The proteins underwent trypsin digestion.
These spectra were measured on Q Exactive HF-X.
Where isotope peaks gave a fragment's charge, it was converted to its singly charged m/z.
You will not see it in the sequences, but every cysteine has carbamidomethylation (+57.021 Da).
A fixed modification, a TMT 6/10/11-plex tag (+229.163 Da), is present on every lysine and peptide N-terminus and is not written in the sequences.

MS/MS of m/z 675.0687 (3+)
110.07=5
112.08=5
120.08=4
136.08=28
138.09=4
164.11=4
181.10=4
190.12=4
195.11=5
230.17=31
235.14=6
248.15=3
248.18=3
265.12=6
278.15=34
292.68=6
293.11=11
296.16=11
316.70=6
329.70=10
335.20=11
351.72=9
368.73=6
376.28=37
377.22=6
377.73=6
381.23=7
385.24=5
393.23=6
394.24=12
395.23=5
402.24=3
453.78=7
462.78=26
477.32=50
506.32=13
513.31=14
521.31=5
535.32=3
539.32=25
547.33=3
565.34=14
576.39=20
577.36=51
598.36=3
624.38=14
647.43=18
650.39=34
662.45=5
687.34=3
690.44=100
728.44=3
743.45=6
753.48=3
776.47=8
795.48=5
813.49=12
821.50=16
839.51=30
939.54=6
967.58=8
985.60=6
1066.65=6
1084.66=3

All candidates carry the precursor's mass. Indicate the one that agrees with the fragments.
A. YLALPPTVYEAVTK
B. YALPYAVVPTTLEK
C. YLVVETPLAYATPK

Option A: YLALPPTVYEAVTK.

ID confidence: secure
Assignments: 136.08 [immonium Y], 195.11 [internal PP], 230.17 [cleaved tag], 265.12 [internal YE-CO], 278.15 [internal PPT-H2O], 293.11 [internal YE], 296.16 [internal PPT], 376.28 [y1+], 393.23 [b1+], 395.23 [internal PPTV], 477.32 [y2+], 506.32 [b2+], 576.39 [y3+], 577.36 [b3+], 647.43 [y4+], 662.45 [a4+], 687.34 [internal PPTVYE], 690.44 [b4+], 776.47 [y5+], 939.54 [y6+], 967.58 [b7-H2O+], 985.60 [b7+], 1066.65 [b8-H2O+], 1084.66 [b8+]